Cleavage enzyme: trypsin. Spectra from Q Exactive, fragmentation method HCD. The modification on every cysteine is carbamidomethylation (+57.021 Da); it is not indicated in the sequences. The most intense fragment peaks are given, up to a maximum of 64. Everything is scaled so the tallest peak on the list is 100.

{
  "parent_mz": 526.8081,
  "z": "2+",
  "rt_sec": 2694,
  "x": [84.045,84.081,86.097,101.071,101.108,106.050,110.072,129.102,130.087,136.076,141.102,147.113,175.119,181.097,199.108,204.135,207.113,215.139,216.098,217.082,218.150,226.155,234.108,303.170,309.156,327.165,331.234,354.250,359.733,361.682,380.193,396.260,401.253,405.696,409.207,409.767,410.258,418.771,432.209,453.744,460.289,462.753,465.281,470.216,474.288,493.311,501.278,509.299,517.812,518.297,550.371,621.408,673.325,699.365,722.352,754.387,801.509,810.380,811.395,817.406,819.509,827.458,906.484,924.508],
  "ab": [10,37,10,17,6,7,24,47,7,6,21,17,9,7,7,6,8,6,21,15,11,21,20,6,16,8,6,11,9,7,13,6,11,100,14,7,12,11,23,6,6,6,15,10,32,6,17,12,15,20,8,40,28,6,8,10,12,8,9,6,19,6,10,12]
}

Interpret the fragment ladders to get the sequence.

The precursor, m/z 526.8081 with charge state 2+, has neutral mass 1051.602 Da.

Here is the y series, read from the C-terminus and starting from water plus a proton (19.018):
y1 106.050: +87.032 = S
y2 234.108: +128.058 = Q
y4 432.209: +198.101 = a gap consistent with P + T
y? 699.365: +267.156 = an unread stretch
y? 827.458: +128.093 = K
y? 924.508: +97.050 = P
Delta (MH+ - last y): 128.10 = K

Starting from a proton (1.007), the b series reads from the N-terminus:
b2 226.155: +225.148 = a gap consistent with K + P
b3 354.250: +128.095 = K
b5 550.371: +196.121 = a gap consistent with P + V
b6 621.408: +71.037 = A
b8 819.509: +198.101 = a gap consistent with P + T
Subtracting water and the last b ion from MH+: 215.09 = a gap consistent with N + T, or Q + S

These steps get as far as KPK[gap 196.121]A[gap 198.101]QS, leaving the gaps open.

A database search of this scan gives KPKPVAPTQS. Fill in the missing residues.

The gap of 196.121 is PV, calculated 196.121.
The gap of 198.101 is PT, calculated 198.100.
The whole peptide comes to 1051.603 Da, against 1051.602 measured.

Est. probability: 99%
Peak assignments:
106.050: y_1
234.108: y_2
432.209: y_4
699.365: y_7
827.458: y_8
924.508: y_9
226.155: b_2
354.250: b_3
550.371: b_5
621.408: b_6
359.733: b_7 2+
819.509: b_8
410.258: b_8 2+
474.288: b_9 2+
216.098: y_2-H2O
217.082: y_2-NH3
401.253: b_8-H2O 2+
465.281: b_9-H2O 2+
101.108: a_1
518.297: parent-NH3 2+
309.156: PTQ-H2O internal
327.165: PTQ internal
396.260: KPVA internal
493.311: PKPVA internal
84.045: Q-NH3 immonium
84.081: K-NH3 immonium
101.071: Q immonium